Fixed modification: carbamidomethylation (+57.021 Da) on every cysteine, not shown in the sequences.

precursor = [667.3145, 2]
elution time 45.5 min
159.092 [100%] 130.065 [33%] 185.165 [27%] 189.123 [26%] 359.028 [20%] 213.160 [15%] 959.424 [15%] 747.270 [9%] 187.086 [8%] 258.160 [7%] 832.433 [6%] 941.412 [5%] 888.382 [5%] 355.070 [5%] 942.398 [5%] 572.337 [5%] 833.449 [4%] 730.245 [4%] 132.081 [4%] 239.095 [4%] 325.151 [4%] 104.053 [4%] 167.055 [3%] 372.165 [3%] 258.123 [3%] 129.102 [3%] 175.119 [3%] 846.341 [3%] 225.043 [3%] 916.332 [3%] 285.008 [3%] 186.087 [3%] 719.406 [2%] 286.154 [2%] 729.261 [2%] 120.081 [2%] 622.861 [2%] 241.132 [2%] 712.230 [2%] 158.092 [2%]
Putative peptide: IVSDGNGMNAWVA
Match confidence: favoured
Observed mass: 1332.614 Da
Interpreted peaks:
104.05 Imm-M
158.09 int NA-CO
159.09 Imm-W
185.17 a2
186.09 int NA
189.12 y2
213.16 b2
258.12 int AW
258.16 int WV-CO
286.15 int WV
372.17 int NAW
888.38 b9
941.41 b10-H2O
942.40 b10-NH3
959.42 b10

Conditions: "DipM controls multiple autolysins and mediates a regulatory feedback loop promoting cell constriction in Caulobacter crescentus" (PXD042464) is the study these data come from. organism=Caulobacter vibrioides. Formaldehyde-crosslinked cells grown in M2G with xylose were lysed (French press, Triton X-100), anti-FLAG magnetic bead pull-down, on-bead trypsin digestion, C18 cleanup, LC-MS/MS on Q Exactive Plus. Sample details: strain: NA1000 derivative; material: cells; extract: anti-FLAG co-immunoprecipitation after formaldehyde crosslinking. Proteins were digested with trypsin. These are HCD spectra acquired on Q Exactive Plus.